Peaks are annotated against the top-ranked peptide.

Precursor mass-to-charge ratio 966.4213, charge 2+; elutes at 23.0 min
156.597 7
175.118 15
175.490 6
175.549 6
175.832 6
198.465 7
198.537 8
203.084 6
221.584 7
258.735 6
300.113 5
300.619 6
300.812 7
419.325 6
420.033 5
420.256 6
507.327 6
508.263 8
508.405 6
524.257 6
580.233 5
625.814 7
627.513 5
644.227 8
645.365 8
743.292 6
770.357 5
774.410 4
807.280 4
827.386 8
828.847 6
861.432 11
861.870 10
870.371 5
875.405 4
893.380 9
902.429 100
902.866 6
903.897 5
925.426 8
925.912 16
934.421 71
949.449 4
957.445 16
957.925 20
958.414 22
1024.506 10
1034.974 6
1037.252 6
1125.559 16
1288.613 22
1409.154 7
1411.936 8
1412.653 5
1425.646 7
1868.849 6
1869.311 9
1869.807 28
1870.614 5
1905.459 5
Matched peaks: b(6)-CH4SO at 580.233; b(6) at 644.227; y(5) at 645.365; b(7)-CH4SO at 743.292; y(13)++ at 770.357; y(6) at 774.410; b(7) at 807.280; y(14)++ at 827.386; b(14)++ at 828.847; y(7) at 861.432; b(15)++ at 893.380; parent-CH4SO++ at 934.421; parent-NH3++ at 957.925; y(8) at 1024.506; y(9) at 1125.559; y(10) at 1288.613
Best match: M[Oxidation]MNGGHYTYSENRVEK
Probability correct: 55%
Other candidates: MM[Oxidation]NGGHYTYSENRVEK [40%]
Localization is not certain.

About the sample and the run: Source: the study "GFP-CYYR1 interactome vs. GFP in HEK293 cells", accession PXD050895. The sample comes from Homo sapiens. Conditions of this sample: strain: HEK293; material: cell lysate; extract: GFP-Trap affinity pull-down. The protease here was trypsin. Peptides were fragmented with HCD and the spectra were recorded on Q Exactive HF-X.